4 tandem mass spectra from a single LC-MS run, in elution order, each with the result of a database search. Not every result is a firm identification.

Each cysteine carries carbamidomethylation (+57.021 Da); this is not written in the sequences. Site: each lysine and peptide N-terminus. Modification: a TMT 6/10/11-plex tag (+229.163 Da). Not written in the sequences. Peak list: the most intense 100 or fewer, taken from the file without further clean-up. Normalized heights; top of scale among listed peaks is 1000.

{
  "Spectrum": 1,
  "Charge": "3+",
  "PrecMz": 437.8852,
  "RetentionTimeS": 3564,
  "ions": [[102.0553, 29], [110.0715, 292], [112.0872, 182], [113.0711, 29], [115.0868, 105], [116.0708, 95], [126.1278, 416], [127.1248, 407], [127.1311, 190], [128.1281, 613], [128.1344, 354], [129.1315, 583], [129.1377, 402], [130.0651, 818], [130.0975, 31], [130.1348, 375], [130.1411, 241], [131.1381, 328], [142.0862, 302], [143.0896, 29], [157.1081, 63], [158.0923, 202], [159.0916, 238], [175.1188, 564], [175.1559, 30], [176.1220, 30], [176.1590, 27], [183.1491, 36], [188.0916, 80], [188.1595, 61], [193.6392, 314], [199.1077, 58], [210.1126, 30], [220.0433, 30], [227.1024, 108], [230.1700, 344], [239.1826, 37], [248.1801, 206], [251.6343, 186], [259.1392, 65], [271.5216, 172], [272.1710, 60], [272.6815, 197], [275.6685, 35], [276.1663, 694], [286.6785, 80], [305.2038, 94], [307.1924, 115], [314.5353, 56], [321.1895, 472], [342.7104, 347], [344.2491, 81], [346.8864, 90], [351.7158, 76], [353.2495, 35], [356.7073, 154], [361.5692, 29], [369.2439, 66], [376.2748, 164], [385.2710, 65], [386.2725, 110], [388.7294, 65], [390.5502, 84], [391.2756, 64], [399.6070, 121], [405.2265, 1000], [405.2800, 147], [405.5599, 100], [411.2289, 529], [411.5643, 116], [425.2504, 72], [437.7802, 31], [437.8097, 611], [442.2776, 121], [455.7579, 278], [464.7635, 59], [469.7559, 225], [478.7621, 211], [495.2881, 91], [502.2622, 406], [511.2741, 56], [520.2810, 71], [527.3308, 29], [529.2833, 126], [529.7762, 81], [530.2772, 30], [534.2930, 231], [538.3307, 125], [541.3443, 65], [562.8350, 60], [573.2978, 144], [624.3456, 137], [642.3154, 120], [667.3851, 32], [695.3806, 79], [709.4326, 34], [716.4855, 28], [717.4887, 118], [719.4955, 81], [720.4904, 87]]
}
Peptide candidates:
#1 RWS[+79.9663]APETR - almost certain
From protein: Ataxin-1 (Atxn1, P54254); Residues: 749-756; Organism: Mus musculus; Observed mass: 1310.634 Da
What each peak is: 102.0553 imm(E); 112.0872 imm(R-NH3); 126.1278 reporter ion; 127.1248 reporter ion; 127.1311 reporter ion; 128.1281 reporter ion; 128.1344 reporter ion; 129.1315 reporter ion; 129.1377 reporter ion; 130.1348 reporter ion; 130.1411 reporter ion; 131.1381 reporter ion; 157.1081 y1-H2O; 158.0923 y1-NH3; 159.0916 imm(W); 175.1188 y1; 176.1220 y1 M+1; 193.6392 b1++; 199.1077 int. PE-CO; 227.1024 int. PE; 230.1700 intact tag; 251.6343 y4++; 259.1392 y2-NH3; 276.1663 y2; 286.6785 b2++; 321.1895 b3-H3PO4++; 356.7073 b4-H3PO4++; 386.2725 b1; 405.2265 parent-H3PO4+++; 405.5599 parent-H3PO4+++ M+1; 469.7559 b6-H3PO4++; 502.2622 y4; 520.2810 b7-H3PO4++; 573.2978 y5; 642.3154 y6-H3PO4

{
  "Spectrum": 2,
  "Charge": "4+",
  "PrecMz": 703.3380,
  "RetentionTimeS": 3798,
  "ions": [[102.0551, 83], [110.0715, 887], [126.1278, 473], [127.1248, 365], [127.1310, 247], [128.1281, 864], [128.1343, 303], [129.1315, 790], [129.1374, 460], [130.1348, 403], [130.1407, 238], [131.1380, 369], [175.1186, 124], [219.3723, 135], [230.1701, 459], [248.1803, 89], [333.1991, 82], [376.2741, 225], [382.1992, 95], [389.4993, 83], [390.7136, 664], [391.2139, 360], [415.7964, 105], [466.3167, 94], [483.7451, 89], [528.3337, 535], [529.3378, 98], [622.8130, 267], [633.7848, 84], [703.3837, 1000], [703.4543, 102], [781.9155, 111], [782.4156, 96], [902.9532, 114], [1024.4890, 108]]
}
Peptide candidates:
#1 LANHDEGS[+79.9663]DDEEEETPKK - more likely than not
#2 LANHDEGSDDEEEET[+79.9663]PKK - less likely
From protein: Coiled-coil and C2 domain-containing protein 1A (Cc2d1a, Q8K1A6); Residues: 428-445; Organism: Mus musculus; Observed mass: 2809.323 Da
What each peak is, taking the likeliest candidate: 102.0551 imm(E); 110.0715 imm(H); 126.1278 reporter ion; 127.1248 reporter ion; 127.1310 reporter ion; 128.1281 reporter ion; 128.1343 reporter ion; 129.1315 reporter ion; 129.1374 reporter ion; 130.1348 reporter ion; 130.1407 reporter ion; 131.1380 reporter ion; 230.1701 intact tag; 333.1991 b4++; 376.2741 y1; 382.1992 b5-NH3++; 390.7136 b5++; 391.2139 b5++ M+1; 415.7964 y3++; 466.3167 y4++; 483.7451 b7++; 528.3337 b3; 529.3378 b3 M+1; 781.9155 y9++; 782.4156 y9++ M+1; 1024.4890 y14-H3PO4++

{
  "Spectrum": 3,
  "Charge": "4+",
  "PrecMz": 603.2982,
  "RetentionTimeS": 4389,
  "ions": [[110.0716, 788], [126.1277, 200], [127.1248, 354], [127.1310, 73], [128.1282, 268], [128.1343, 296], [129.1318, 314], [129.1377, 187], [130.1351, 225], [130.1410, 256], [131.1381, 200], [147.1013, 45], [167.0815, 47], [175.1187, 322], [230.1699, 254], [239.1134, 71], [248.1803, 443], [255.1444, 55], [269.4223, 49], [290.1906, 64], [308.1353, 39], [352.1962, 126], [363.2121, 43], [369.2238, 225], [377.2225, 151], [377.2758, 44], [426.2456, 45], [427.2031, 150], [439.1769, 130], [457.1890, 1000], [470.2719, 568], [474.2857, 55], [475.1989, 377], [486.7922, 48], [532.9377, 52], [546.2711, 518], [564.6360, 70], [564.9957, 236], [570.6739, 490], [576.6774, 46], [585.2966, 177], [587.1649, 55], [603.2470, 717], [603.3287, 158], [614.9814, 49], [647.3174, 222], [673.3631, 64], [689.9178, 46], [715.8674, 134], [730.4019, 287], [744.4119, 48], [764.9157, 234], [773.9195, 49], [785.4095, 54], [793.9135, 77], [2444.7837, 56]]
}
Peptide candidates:
#1 SGGDTHS[+79.9663]PPRGLGPSIDTPPR - almost certain
From protein: SLIT-ROBO Rho GTPase-activating protein 3 (Srgap3, Q812A2); Residues: 868-888; Organism: Mus musculus; Observed mass: 2409.164 Da
What each peak is: 110.0716 imm(H); 126.1277 reporter ion; 127.1248 reporter ion; 127.1310 reporter ion; 128.1282 reporter ion; 128.1343 reporter ion; 129.1318 reporter ion; 129.1377 reporter ion; 130.1351 reporter ion; 130.1410 reporter ion; 131.1381 reporter ion; 175.1187 y1; 230.1699 intact tag; 239.1134 int. TH; 255.1444 y2-NH3; 352.1962 y3-NH3; 369.2238 y3; 427.2031 b7-H3PO4++; 470.2719 y4; 546.2711 b4; 585.2966 y5; 647.3174 b5; 673.3631 y13-NH3++; 715.8674 b13-H3PO4++; 730.4019 y14++; 764.9157 y15-H3PO4++; 785.4095 y7

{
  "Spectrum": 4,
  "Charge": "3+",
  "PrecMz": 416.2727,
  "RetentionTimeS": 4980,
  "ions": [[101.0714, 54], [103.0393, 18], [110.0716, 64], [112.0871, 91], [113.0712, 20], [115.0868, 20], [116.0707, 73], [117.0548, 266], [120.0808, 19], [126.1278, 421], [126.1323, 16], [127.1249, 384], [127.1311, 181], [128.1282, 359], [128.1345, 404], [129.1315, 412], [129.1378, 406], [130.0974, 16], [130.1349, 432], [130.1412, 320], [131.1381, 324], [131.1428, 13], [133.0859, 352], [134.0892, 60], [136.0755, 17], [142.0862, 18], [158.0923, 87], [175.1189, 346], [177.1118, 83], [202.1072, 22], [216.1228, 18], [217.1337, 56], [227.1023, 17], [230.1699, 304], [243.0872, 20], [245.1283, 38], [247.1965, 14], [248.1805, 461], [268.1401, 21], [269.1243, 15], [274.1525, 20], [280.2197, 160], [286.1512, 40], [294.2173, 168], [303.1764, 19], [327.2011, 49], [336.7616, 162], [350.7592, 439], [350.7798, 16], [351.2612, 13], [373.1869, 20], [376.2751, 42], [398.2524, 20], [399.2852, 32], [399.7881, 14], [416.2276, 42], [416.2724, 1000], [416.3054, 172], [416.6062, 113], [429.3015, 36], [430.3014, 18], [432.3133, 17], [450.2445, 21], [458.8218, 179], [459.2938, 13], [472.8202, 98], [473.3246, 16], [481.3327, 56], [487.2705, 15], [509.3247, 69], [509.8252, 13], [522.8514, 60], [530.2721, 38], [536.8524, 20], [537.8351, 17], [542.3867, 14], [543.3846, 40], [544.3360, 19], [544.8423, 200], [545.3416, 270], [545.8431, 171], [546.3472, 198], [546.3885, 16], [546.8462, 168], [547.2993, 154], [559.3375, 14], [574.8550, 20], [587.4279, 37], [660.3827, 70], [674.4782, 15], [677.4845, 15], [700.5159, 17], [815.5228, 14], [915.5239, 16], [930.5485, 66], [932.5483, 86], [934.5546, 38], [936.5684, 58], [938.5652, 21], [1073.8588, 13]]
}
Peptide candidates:
#1 KIAAMVR - more likely than not
Observed mass: 1245.796 Da
What each peak is: 112.0871 imm(R-NH3); 126.1278 reporter ion; 126.1323 reporter ion; 127.1249 reporter ion; 127.1311 reporter ion; 128.1282 reporter ion; 128.1345 reporter ion; 129.1315 reporter ion; 129.1378 reporter ion; 130.1349 reporter ion; 130.1412 reporter ion; 131.1381 reporter ion; 131.1428 reporter ion; 158.0923 y1-NH3; 175.1189 y1; 230.1699 intact tag; 274.1525 y5++; 294.2173 b1++; 350.7592 b2++; 351.2612 b2++ M+1; 373.1869 int. AAMV; 416.2724 parent+++; 416.6062 parent+++ M+1; 530.2721 y5-NH3; 536.8524 b6++; 547.2993 y5; 587.4279 b1; 660.3827 y6; 700.5159 b2

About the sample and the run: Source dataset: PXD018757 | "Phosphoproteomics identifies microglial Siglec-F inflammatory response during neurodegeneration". The analysed material came from Mus musculus. The sample: method: TMT labelled, phosphopeptide enrichment, LC-MS/MS. The proteins were cleaved with trypsin. Fragmentation by HCD.